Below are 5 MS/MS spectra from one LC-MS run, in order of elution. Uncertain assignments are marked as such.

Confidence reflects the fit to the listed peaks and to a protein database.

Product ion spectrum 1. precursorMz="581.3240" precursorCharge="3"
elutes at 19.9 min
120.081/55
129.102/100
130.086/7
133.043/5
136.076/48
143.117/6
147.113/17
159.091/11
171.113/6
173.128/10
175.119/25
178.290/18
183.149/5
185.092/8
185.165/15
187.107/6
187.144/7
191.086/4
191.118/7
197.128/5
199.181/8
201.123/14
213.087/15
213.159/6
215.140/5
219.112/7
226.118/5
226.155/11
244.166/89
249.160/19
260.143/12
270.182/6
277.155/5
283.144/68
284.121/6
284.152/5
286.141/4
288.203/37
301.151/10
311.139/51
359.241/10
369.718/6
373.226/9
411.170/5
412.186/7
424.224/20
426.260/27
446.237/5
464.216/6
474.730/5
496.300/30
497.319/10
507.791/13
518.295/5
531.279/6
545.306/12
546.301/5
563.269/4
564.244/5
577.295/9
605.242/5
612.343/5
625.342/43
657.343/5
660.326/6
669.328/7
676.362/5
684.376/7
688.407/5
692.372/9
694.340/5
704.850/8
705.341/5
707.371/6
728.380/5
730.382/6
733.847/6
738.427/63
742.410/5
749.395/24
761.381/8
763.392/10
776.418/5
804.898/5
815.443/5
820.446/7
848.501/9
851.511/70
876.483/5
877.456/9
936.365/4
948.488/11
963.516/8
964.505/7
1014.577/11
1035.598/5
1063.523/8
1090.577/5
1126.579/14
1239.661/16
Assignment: MKLYSLSVLYKGDPK [0.50] or none of these [0.50]
Peak assignments:
y(1)-H2O: 129.10
y(1)-NH3: 130.09
imm Y: 136.08
y(1): 147.11
y(2)-H2O: 226.16
y(2): 244.17
b(2): 260.14
b(3): 373.23
b(9)^2: 518.30
y(12)-H2O^2: 676.36
y(6): 707.37
y(7): 820.45
b(9): 1035.60

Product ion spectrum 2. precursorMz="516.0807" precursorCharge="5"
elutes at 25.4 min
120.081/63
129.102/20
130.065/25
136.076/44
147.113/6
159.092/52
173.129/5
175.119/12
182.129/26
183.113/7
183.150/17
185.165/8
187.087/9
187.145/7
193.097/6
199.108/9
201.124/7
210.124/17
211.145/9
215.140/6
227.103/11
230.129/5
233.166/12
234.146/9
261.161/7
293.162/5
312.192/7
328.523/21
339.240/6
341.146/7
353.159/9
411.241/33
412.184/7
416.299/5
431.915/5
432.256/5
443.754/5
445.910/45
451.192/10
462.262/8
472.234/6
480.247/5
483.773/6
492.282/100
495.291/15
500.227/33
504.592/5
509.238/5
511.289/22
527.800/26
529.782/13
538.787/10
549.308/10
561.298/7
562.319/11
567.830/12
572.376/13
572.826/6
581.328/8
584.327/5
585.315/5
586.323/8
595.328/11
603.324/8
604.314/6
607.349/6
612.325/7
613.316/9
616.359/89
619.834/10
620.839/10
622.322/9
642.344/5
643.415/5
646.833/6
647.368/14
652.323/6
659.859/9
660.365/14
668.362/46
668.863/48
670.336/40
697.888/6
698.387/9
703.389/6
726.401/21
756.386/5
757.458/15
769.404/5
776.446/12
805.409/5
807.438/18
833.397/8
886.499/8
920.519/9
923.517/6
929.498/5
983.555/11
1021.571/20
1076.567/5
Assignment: no peptide assigned
A peptide near this m/z would explain some peaks: HSQFIGYPITLFVEKER/4 at m/z 516.78, with y(1) 175.12, b(3) 353.16, y(3) 432.26, b(4) 500.23, y(4) 561.30, y(5) 660.37, b(6) 670.34, y(6) 807.44, b(7) 833.40, y(7) 920.52, y(8) 1021.57

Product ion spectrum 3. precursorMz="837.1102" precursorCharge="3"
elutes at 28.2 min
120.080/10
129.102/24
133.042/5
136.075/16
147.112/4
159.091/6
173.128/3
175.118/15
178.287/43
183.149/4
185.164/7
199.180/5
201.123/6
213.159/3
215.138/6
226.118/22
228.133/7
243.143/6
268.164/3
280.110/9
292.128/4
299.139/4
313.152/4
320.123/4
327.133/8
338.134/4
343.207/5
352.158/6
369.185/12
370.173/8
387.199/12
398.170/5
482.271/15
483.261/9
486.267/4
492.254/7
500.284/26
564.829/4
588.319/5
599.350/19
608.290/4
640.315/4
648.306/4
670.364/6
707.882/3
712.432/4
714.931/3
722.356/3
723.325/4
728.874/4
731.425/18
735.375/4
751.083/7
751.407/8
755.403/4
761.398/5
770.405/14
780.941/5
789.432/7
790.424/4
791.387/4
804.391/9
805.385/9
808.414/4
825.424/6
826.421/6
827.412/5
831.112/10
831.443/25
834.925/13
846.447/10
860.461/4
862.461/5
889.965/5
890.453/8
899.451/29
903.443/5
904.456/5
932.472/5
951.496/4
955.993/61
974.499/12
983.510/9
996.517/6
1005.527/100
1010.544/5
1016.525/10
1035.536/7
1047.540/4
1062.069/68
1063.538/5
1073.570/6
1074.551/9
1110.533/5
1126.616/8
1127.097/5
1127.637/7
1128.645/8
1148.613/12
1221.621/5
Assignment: GSNKLVIEEAERSIHDALC(cam)VIR [0.99]
Precursor mass error: -1.2 ppm
Explained intensity: 55%
Peak assignments:
imm C(cam): 133.04
int SI-CO: 173.13
y(1): 175.12
int LV-CO: 185.16
int SI: 201.12
int LV: 213.16
b(4)-H2O: 369.19
b(4)-NH3: 370.17
b(4): 387.20
b(5)-H2O: 482.27
b(5)-NH3: 483.26
int ERSI: 486.27
y(8)^2: 492.25
b(5): 500.28
b(6): 599.35
y(11)^2: 670.36
b(7): 712.43
y(6): 731.43
y(19)^3: 751.08
b(14)-NH3^2: 755.40
y(13)-H2O^2: 761.40
y(13)^2: 770.41
y(14)-NH3^2: 826.42
prec-H2O^3: 831.11
prec-NH3^3: 831.44
y(14)^2: 834.93
y(7): 846.45
b(16)^2: 889.97
y(15)-H2O^2: 890.45
y(15)^2: 899.45
y(16)^2: 955.99
y(8): 983.51
y(17)-H2O^2: 996.52
y(17)^2: 1005.53
y(18)^2: 1062.07

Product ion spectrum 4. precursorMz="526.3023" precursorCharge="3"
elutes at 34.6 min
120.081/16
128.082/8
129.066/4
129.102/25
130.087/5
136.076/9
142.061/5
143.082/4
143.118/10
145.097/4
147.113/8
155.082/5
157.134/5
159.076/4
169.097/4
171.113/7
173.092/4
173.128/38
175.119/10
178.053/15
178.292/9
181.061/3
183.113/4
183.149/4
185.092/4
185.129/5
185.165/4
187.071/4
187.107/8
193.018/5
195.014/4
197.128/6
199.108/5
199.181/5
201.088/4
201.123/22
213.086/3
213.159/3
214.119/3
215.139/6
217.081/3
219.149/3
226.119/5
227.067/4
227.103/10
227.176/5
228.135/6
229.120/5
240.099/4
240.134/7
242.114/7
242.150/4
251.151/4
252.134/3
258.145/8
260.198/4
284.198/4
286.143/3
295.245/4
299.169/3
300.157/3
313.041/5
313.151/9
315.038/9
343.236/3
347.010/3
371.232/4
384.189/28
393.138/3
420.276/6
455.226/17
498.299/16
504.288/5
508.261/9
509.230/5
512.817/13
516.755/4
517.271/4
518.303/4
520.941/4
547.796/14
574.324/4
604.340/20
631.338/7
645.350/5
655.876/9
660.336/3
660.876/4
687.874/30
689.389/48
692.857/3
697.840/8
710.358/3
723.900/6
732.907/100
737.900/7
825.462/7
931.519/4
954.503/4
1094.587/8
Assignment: not identified

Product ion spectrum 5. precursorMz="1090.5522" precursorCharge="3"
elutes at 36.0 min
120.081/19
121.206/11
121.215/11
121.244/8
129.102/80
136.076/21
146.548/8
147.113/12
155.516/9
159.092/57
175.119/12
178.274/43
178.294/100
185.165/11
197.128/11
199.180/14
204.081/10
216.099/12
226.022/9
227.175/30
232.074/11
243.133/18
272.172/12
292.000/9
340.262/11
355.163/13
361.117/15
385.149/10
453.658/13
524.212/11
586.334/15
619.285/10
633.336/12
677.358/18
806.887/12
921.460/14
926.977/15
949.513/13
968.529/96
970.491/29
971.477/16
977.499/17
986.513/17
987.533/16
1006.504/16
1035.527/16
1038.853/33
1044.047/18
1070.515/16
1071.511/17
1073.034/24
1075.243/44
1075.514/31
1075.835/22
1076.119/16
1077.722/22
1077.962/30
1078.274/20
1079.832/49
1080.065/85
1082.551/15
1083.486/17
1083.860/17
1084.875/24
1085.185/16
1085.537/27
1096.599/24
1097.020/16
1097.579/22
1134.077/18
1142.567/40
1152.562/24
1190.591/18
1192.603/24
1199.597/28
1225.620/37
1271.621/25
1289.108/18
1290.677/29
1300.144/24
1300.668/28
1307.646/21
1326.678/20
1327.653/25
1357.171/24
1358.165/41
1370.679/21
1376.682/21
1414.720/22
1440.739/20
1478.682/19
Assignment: GVWSELSKVWEQIDQMKEQPWVSVQPR [0.75] or none of these [0.25]
Peak assignments:
a(2): 129.10
imm W: 159.09
y(1): 175.12
y(2): 272.17
int EQP: 355.16
y(5): 586.33
y(11)^2: 677.36
y(8): 968.53
b(9): 986.51
prec-NH3^3: 1084.88
y(9): 1096.60
y(18)^2: 1142.57
y(10): 1225.62
y(21)-H2O^2: 1290.68

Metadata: This one is from Mus musculus. Conditions of this sample: material: chromatoid body from testis; genotype: control (Smg6 floxed, Ngn3-Cre negative); extract: DDX4 immunoprecipitation (chromatoid body isolation). Proteolytic enzyme: trypsin. Instrument: LTQ Orbitrap Elite, HCD.